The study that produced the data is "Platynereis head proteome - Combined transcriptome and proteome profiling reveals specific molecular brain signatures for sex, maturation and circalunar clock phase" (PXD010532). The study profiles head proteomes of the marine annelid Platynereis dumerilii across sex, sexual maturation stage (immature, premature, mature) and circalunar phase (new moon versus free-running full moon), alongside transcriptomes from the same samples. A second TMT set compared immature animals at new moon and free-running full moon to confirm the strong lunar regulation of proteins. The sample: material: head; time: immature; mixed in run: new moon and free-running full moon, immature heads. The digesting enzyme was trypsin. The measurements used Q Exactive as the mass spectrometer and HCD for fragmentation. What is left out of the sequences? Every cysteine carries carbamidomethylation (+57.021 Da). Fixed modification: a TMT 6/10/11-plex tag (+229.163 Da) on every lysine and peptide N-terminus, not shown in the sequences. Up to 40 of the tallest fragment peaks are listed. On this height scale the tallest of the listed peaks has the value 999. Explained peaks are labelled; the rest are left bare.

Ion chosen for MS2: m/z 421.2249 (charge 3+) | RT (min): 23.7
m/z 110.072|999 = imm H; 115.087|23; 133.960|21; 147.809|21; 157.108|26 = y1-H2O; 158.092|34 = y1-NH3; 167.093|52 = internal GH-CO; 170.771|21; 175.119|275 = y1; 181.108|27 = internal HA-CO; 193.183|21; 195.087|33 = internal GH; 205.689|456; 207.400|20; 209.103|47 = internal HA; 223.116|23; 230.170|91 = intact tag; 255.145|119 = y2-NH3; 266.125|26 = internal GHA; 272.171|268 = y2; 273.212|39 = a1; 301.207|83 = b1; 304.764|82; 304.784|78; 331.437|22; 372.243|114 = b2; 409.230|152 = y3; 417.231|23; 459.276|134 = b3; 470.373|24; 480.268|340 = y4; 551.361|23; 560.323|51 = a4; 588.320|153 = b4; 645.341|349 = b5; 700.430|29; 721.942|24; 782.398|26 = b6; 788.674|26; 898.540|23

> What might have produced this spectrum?
AASEGHAHPR
Confidence in the match: very strong

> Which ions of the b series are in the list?
b1, b2, b3, b4, b5 and b6.

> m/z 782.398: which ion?
Ion b6 is the peak at m/z 782.398: the first 6 residues (AASEGH), charge 1+.